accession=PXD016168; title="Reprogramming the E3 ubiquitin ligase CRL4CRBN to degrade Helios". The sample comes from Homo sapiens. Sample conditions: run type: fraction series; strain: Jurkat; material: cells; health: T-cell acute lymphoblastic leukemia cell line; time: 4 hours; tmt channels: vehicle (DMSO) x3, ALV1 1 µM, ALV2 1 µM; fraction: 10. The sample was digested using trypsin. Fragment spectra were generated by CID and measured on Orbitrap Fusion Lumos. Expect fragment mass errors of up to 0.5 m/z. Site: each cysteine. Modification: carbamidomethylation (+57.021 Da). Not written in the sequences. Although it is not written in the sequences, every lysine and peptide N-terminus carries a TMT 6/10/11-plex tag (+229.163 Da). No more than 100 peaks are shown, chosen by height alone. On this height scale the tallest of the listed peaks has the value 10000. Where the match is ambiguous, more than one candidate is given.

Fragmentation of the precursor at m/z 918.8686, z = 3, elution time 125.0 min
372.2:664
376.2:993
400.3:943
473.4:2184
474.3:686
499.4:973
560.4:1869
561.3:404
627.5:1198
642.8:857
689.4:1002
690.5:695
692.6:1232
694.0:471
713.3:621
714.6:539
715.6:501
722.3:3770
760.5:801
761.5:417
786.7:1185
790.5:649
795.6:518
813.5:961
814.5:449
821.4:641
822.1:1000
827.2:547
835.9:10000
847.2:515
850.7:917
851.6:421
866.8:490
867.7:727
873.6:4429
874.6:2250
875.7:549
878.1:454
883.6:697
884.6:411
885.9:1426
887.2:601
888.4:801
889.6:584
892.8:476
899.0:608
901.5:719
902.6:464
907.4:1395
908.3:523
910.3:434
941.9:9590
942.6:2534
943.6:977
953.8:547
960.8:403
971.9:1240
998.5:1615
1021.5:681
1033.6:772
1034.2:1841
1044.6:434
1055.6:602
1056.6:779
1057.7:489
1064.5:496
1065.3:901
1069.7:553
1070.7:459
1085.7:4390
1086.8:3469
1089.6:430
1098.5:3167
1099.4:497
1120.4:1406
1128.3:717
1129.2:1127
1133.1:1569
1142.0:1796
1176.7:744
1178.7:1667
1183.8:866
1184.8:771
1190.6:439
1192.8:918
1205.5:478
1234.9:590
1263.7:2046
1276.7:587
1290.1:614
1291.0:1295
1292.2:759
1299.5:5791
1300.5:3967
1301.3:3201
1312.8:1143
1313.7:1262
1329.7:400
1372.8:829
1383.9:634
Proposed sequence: GLVQSVELQEKPDLAESPK (99%)
Mods: only the fixed ones
Mass error: +2.0 ppm
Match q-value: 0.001
Taxon: Homo sapiens
Measured neutral mass: 2753.584 Da
Termini: one end was not made by the enzyme
Stretches of unproven order: S5-V6, P12-D13
Peaks accounted for: 376.2 (y1), 473.4 (y2), 560.4 (y3), 689.4 (y4), 760.5 (y5), 873.6 (y6), 1085.7 (y8), 722.3 (y9^2+), 786.7 (y10^2+), 850.7 (y11^2+), 907.4 (y12^2+), 971.9 (y13^2+), 1234.9 (y18^2+), 400.3 (b2), 499.4 (b3), 627.5 (b4), 813.5 (b6), 942.6 (b7), 1183.8 (b9), 1312.8 (b10), 835.9 (b11^2+), 941.9 (b13^2+), 998.5 (b14^2+), 1098.5 (b16^2+), 1142.0 (b17^2+), 795.6 (b6-18), 474.3 (y2 isotope), 561.3 (y3 isotope), 761.5 (y5 isotope), 814.5 (b6 isotope), 874.6 (y6 isotope), 943.6 (b7 isotope), 1086.8 (y8 isotope), 1184.8 (b9 isotope)